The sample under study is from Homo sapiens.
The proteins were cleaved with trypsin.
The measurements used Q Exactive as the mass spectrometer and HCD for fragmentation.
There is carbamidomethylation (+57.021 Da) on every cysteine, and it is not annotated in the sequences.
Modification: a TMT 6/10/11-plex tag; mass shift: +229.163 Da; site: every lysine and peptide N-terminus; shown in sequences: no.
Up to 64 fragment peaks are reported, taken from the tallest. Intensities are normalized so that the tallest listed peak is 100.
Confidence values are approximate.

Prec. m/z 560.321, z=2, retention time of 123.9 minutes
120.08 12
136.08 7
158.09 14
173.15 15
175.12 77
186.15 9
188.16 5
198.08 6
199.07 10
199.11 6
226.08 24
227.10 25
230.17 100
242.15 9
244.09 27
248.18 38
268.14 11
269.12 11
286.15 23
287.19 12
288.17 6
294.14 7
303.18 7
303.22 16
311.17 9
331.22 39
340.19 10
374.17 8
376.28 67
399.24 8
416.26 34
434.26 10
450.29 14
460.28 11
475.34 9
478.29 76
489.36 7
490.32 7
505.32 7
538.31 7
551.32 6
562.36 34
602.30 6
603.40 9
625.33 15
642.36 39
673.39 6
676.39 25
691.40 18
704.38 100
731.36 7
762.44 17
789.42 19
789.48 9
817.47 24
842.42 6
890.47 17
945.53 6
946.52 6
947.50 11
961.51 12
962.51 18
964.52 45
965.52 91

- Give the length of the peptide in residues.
  7 residues.

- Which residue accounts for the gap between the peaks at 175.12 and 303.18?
  The spacing of 128.06 matches glutamine (Q), whose residue mass is 128.06.

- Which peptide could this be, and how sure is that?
  TFPEIQR
Conf.: 95%

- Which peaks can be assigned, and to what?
  230.17: intact tag
704.38: b4
175.12: y1
478.29: b2
331.22: b1
642.36: y5
416.26: y3
227.10: internal PE
676.39: a4
817.47: b5
286.15: y2-NH3
789.42: y6
303.22: a1
625.33: y5-NH3
158.09: y1-NH3
450.29: a2
120.08: imm F
460.28: b2-H2O
340.19: internal PEI
242.15: internal IQ
399.24: y3-NH3
374.17: internal FPE
303.18: y2
551.32: prec-H2O++
945.53: b6
199.11: internal PE-CO

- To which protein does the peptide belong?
  Immunoglobulin delta heavy chain (P0DOX3), residues 182 to 188; the same sequence is also encoded elsewhere (other genes: 1).